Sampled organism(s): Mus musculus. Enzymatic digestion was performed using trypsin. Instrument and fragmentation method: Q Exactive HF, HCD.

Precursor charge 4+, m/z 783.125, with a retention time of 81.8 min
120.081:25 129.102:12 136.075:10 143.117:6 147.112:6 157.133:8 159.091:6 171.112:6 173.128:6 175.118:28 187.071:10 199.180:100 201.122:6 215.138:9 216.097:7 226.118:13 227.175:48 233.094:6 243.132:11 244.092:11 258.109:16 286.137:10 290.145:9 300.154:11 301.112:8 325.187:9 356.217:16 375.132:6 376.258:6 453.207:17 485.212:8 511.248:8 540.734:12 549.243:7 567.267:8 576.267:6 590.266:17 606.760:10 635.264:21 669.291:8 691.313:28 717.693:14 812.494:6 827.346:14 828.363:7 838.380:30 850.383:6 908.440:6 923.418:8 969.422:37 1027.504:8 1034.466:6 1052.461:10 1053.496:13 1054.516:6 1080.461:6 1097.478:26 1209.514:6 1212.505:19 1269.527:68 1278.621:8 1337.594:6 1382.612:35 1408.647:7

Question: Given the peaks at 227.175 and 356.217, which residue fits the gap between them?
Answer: The interval measures 129.042 and matches glutamate (E), residue mass 129.043.

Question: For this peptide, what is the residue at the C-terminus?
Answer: Arginine, written R.

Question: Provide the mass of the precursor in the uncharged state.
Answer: Computed: 3128.471 Da. Method: (m/z − 1.00728) × 4.

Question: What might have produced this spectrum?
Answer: LLEMNLMHAPQVADAILGN[Deamidated]QMFTHYDR
P(correct): 0.99
Other possibilities: none in contention

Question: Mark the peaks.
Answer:
- Imm-F, 120.081
- Imm-Y, 136.075
- VA-CO internal, 143.117
- VA internal, 171.112
- y1, 175.118
- AD internal, 187.071
- a2, 199.180
- LE-CO internal, 215.138
- N[Deamidated]Q-CO internal, 216.097
- PQ internal, 226.118
- b2, 227.175
- LE internal, 243.132
- N[Deamidated]Q internal, 244.092
- ADA internal, 258.109
- VAD internal, 286.137
- y2, 290.145
- DAI internal, 300.154
- GN[Deamidated]Q internal, 301.112
- PQV internal, 325.187
- b3, 356.217
- EMN internal, 375.132
- y3, 453.207
- y7++, 485.212
- PQVAD internal, 511.248
- y8-NH3++, 540.734
- y8++, 549.243
- y4, 590.266
- y9++, 606.760
- y10++, 635.264
- y5, 691.313
- y6, 838.380
- y7, 969.422
- y8-NH3, 1080.461
- y8, 1097.478
- y9, 1212.505
- y10, 1269.527
- b11, 1278.621
- y11, 1382.612

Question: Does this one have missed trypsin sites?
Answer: The peptide contains none.

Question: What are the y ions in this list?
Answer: y1, y2, y3, y4, y5, y6, y7, y8, y9, y10 and y11.